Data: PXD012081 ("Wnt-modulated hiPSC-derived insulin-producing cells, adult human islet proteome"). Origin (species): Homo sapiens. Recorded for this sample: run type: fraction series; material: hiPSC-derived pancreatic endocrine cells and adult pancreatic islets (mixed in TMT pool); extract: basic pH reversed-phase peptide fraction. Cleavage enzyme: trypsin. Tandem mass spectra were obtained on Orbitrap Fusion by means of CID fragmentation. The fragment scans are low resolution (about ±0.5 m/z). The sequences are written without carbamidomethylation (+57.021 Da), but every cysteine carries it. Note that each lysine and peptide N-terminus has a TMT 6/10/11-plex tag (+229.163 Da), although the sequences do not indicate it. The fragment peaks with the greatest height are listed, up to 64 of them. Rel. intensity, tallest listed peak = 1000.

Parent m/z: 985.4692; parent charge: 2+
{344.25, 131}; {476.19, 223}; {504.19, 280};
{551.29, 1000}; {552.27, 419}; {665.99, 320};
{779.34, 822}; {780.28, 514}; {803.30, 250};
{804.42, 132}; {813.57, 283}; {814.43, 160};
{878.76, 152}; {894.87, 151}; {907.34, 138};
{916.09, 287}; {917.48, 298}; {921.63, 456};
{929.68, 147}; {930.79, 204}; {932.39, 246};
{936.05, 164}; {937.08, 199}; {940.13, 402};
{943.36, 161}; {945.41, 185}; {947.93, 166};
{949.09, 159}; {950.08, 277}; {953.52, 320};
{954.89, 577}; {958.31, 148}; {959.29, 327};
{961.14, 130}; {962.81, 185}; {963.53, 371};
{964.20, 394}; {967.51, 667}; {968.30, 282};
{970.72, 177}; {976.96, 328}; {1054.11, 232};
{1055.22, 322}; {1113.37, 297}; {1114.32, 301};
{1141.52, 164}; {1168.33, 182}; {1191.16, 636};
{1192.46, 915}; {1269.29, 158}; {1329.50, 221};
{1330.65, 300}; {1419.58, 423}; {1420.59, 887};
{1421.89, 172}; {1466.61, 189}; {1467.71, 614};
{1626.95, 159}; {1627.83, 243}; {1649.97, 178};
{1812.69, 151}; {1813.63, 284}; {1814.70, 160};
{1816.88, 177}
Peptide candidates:
  NCPTTICDLDTQFR [0.99]
PTMs: only the fixed ones
Molecular formula: C79[13C]4H133N22[15N]O28S2
Theoretical neutral mass: 1968.9236 Da
Precursor mass error: +0.1 ppm
Bonds covered: 7 of 13
Source protein: Sortilin-related receptor (SORL1, Q92673)
Protein's organism: Homo sapiens
Precursor neutral mass: 1968.924 Da
Marked peaks:
344.25	b1
476.19	a2
504.19	b2
551.29	y4
552.27	y4 13C
665.99	y5
779.34	y6
780.28	y6 13C
803.30	b5
804.42	b5 13C
813.57	y13^2
916.09	b6
1054.11	y8
1191.16	b8
1419.58	b10
1466.61	y12